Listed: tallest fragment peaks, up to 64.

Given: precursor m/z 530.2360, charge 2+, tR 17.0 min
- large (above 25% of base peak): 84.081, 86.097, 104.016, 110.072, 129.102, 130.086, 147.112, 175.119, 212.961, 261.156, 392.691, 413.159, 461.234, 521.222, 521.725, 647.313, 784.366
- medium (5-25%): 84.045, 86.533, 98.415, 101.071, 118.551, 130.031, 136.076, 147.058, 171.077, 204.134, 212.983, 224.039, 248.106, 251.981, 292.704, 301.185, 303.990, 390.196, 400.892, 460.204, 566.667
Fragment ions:
y(1)	147.11
y(2)	204.13
y(3)	261.16
y(4)	390.20
y(5)	461.23
y(6)	647.31
y(7)	784.37
y(7)²⁺	392.69
b(3)	413.16
y(1)-H2O	129.10
y(1)-NH3	130.09
a(1)	147.06
a(2)	248.11
precursor-H2O²⁺	521.22
precursor-NH3²⁺	521.73
immonium E-H2O	84.05
immonium K-NH3	84.08
immonium H	110.07
Best candidate: C[+71.0371]THWAEGGK (prob. 0.99)
Modified residues: propionamide on C1
Monoisotopic mass: 1058.4604 Da
Mass error: -2.8 ppm
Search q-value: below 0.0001
Protein: C-1-tetrahydrofolate synthase, cytoplasmic (MTHFD1, A4FUD0)
Residues: 785-793
Neutral mass: 1058.457 Da
Order not shown by the fragments: C1-T2

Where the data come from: The sample analysed here came from Bos taurus. Conditions of this sample: strain: German Holstein; material: kidney cortex and medulla; medium: total mixed ration, 15% crude protein. Enzyme used for proteolysis: trypsin. Instrument: Q Exactive HF.